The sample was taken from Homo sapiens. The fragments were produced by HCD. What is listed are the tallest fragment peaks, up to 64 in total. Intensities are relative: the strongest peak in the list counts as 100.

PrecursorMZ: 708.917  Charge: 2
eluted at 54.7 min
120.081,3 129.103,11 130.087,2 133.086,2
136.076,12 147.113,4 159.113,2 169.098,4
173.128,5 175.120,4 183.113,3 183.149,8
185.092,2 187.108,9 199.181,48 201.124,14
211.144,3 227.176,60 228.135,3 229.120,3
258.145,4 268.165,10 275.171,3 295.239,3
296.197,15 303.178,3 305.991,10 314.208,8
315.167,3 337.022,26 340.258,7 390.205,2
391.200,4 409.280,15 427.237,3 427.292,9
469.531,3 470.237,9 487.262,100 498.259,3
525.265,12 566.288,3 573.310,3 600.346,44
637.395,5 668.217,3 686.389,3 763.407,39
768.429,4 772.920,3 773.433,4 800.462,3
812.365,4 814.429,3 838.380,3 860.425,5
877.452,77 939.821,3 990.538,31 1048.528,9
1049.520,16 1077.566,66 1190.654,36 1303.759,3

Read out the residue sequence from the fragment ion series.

The 2+ precursor at m/z 708.917 corresponds to a neutral mass of 1415.819 Da.

y series, reading in from the C-terminus, initial value water plus a proton (19.018):
y1 175.120: +156.102 = R
y ion 303.178: +128.058 = perhaps Q, or A + G (order unknown)
y ion 390.205: +87.027 = S
y ion 487.262: +97.057 = P
y ion 600.346: +113.084 = L/I
y ion 763.407: +163.061 = Y
y ion 877.452: +114.045 = N
y ion 990.538: +113.086 = L/I
y ion 1077.566: +87.028 = S
y ion 1190.654: +113.088 = L/I
MH+ minus the last y ion: 226.17 = a gap consistent with L/I + L/I

For the b series, read from the N-terminus and start from a proton (1.007):
b2 227.176: +226.169 = a gap consistent with L/I + L/I
b3 340.258: +113.082 = L/I
b4 427.292: +87.034 = S

Partial sequence: (226.169 Da)LSLNYLPS(128.058 Da)R. I and L are not distinguished.

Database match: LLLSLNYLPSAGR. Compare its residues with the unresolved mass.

226.169 Da is LL, whose residues add up to 226.168.
128.058 Da is AG, whose residues add up to 128.059.
Calculated mass 1415.814 Da; observed 1415.819 Da.

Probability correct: 99%
Marked peaks: 136.08 (immonium Y), 173.13 (internal-LS-CO), 175.12 (y1), 183.11 (internal-LS-H2O), 183.15 (internal-LP-CO), 185.09 (internal-PS), 199.18 (a2), 201.12 (internal-LS), 211.14 (internal-LP), 227.18 (b2), 228.14 (internal-LN), 296.20 (internal-LLS-H2O), 303.18 (y3), 314.21 (internal-LLS), 315.17 (internal-SLN), 340.26 (b3), 390.21 (y4), 391.20 (internal-LNY), 409.28 (b4-H2O), 427.29 (b4), 470.24 (y5-NH3), 487.26 (y5), 600.35 (y6), 637.40 (b6-NH3), 763.41 (y7), 800.46 (b7-NH3), 860.43 (y8-NH3), 877.45 (y8), 990.54 (y9), 1077.57 (y10), 1190.65 (y11)